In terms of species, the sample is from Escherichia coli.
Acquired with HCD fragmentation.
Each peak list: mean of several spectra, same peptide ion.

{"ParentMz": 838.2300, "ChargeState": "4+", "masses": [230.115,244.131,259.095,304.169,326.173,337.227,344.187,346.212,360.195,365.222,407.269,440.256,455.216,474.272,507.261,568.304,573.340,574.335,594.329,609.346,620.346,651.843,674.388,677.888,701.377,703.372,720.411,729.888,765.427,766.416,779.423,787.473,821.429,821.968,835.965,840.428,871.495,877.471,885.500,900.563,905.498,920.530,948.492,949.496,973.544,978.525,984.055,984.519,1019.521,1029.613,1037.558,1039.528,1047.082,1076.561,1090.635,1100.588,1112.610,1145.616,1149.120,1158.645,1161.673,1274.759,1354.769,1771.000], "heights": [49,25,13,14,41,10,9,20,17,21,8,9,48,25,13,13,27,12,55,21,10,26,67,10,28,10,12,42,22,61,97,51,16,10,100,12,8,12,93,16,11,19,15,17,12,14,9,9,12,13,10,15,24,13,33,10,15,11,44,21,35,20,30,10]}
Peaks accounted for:
346.212: y3+
474.272: y4+
573.340: y5+
674.388: y6+
787.473: y7+
900.563: y8+
1158.645: y10+
1354.769: y12+
677.888: y12++
326.173: int. PVE
407.269: int. PPLV
455.216: int. PVEE
568.304: int. PVEEL
574.335: y5+ 13C
ID: ILPPLVSSIVEDHQVGVIVPVEELLTVQAQK
Match probability: 0.90
Modified residues: none | Calculated mass: 3348.8908 Da | Explained intensity: 25% | Backbone bonds with an ion: 8 of 30